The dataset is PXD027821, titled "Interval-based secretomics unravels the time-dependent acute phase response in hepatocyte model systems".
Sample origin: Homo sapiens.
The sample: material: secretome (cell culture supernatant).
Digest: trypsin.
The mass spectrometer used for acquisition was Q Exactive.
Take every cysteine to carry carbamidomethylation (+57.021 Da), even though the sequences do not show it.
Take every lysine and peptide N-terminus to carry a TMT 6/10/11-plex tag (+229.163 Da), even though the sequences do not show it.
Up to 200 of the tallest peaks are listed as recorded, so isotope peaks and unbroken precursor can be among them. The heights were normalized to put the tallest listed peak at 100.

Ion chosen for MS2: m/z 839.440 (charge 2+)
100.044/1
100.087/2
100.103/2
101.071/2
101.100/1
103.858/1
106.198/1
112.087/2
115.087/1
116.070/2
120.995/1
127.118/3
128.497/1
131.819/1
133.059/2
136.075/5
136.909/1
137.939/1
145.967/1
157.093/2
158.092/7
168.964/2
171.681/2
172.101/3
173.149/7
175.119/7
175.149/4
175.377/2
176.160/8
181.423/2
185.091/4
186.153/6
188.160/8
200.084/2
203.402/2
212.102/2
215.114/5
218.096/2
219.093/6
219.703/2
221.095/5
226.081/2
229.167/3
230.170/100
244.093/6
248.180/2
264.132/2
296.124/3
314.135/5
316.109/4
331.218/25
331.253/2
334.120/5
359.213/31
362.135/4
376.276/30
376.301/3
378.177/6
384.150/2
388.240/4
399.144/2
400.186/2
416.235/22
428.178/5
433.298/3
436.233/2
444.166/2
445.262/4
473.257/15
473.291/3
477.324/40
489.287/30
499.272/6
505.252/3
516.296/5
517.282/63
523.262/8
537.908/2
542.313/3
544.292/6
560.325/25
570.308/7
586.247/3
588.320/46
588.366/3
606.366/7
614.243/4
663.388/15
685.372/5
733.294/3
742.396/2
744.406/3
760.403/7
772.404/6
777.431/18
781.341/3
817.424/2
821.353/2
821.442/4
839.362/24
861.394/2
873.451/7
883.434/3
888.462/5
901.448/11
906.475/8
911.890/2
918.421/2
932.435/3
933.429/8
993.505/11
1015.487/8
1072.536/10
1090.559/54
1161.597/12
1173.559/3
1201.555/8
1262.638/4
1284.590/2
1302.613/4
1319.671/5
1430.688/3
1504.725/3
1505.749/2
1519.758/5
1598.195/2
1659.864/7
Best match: EGTAPSENGETK (99%)
Mods: only the fixed ones
Elemental formula: C64[13C]8H118N16[15N]2O27
Calculated mass: 1676.8623 Da
Share of listed intensity explained: 69%
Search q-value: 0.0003
Precursor neutral mass: 1676.865 Da
Residues the ladder does not order: none
Fragment annotation:
230.170  intact tag
517.282  b3
1090.559  y8
588.320  b4
477.324  y2
359.213  b1
489.287  a3
376.276  y1
560.325  a4
331.218  a1
416.235  b2
777.431  y5
663.388  y4
1161.597  y9
901.448  b7
993.505  y7
1015.487  b8
1201.555  b10
906.475  y6
606.366  y3
570.308  b4-H2O
873.451  a7
760.403  y5-NH3
772.404  b6
499.272  b3-H2O
244.093  int(EN)
314.135  int(PSE)
685.372  b5
1319.671  y11
428.178  int(PSEN)
888.462  y6-H2O
388.240  a2
185.091  int(PS)
1302.613  b11
614.243  int(PSENGE)
1262.638  y10
296.124  int(PSE-H2O)
1173.559  a10
883.434  b7-H2O
744.406  a6
127.118  reporter ion
1284.590  b11-H2O
226.081  int(EN-H2O)